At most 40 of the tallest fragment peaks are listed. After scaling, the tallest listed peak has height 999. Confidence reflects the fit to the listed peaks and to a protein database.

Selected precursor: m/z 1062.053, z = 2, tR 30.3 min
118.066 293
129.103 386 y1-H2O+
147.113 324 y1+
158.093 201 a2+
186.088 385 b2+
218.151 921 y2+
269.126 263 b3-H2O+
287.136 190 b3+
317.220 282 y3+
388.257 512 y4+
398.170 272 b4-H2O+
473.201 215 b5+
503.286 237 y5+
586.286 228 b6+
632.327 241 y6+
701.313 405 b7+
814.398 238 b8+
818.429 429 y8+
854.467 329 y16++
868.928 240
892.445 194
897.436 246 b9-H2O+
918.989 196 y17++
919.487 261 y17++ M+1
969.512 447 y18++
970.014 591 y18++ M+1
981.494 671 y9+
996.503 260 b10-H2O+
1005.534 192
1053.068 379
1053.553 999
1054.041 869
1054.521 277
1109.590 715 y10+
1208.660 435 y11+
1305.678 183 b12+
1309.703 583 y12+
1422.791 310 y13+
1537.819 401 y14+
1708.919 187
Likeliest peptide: NATEGLDLTVKYSVEDAVAK
Conf.: near certain, 99%
Mods: none | Formula: C92H151N23O34 | Calculated mass: 2122.0794 Da | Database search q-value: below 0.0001 | Taxon: Nitratidesulfovibrio vulgaris | Order not shown by the fragments: N1-A2, S13-V14

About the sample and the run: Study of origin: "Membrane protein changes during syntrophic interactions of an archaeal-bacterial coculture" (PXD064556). Species listed for the study: Nitratidesulfovibrio vulgaris str. Hildenborough and Methanococcus maripaludis S2. Recorded for this sample: material: whole cells; medium: CCMA medium, anaerobic, 37 °C; time: stationary phase. The digestion used trypsin. The measurements used Orbitrap Exploris 480 as the mass spectrometer and HCD for fragmentation.